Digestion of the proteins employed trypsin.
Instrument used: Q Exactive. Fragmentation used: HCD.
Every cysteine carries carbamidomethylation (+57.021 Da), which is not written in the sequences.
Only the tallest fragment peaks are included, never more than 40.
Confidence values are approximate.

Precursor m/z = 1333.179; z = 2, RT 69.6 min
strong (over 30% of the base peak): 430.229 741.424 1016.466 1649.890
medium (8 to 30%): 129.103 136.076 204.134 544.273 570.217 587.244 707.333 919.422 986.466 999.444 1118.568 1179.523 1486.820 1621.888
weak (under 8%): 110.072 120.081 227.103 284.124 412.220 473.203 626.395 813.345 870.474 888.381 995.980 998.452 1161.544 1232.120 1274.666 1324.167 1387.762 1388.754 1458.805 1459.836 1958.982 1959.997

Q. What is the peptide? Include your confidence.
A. RLGSLVDEFKELVYPPDYNPEGK
Reliability: confident, 99%
Alternatives: none in contention

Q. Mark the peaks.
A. y2 at 204.134, y4 at 430.229, y5 at 544.273, y6 at 707.333, y8 at 919.422, y9 at 1016.466, y10 at 1179.523, b6 at 626.395, b7 at 741.424, b8 at 870.474, b11 at 1274.666, b12 at 1387.762, b13 at 1486.820, b14 at 1649.890, b19^2 at 1118.568, y1-H2O at 129.103, y4-H2O at 412.220, y9-H2O at 998.452, y9-NH3 at 999.444, a14 at 1621.888, p-H2O^2 at 1324.167, PE internal at 227.103, PEG internal at 284.124, YPPD internal at 473.203, PPDYN internal at 587.244, immonium F at 120.081, immonium Y at 136.076, b12 iso1 at 1388.754

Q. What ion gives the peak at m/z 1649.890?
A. Assignment for m/z 1649.890: b14, i.e. the first 14 residues (RLGSLVDEFKELVY), charge 1+.

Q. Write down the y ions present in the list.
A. y2, y4, y5, y6, y8, y9 and y10.

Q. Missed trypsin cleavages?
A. The missed-cleavage count is 2, with no cut after R1 and K10.

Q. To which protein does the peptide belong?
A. X-ray repair cross-complementing protein 6 (XRCC6, P12956), residues 517 to 539.